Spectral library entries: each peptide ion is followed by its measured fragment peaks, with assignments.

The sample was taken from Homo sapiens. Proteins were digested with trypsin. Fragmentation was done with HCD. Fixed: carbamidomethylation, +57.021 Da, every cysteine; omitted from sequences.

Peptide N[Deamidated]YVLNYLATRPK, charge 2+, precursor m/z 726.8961
101.071	4.8
102.055	5.2
110.072	12.9
112.087	2.5 immonium R-NH3
115.087	4.6
120.081	25.1
129.102	24.7 y1-H2O
130.086	9.7 y1-NH3
136.076	40.8 immonium Y
147.113	13.5 y1
158.092	4.1
159.092	4.8
175.119	15.7
183.112	2.7
185.092	7.4
185.165	10.2 internal VL-CO
186.123	2.6
187.144	2.6
200.139	2.7 internal LN-CO
204.134	7.5
205.098	5.6
212.104	5.0
213.087	6.0
213.160	9.6 internal VL
228.134	17.9 internal LN
233.093	10.4
235.144	4.4 internal YV-CO
243.134	2.7
244.165	13.0 y2
250.118	6.1
251.102	92.5 a2
263.139	6.4 internal YV
279.097	100.0 b2
327.203	6.5 internal VLN
329.191	4.6 internal ATR
333.145	12.2
350.174	4.1 a3
351.205	2.6
378.166	32.6 b3
391.197	12.2 internal LNY
400.266	7.1 y3
442.276	4.5 internal LATR
444.254	5.6
447.185	4.4
475.183	4.7
491.258	2.6
501.315	12.6 y4
557.341	4.4
572.352	38.6 y5
588.268	5.0 b5-NH3
685.435	43.5 y6
719.386	2.8
720.400	5.5
832.465	5.5
834.445	5.7
848.498	40.4 y7
910.478	4.2
945.514	12.1 y8-NH3
962.542	59.7 y8
1058.597	9.3 y9-NH3
1075.627	45.0 y9
1157.662	4.5 y10-NH3
1174.697	8.2 y10
1175.683	6.1
Reliability: 0.99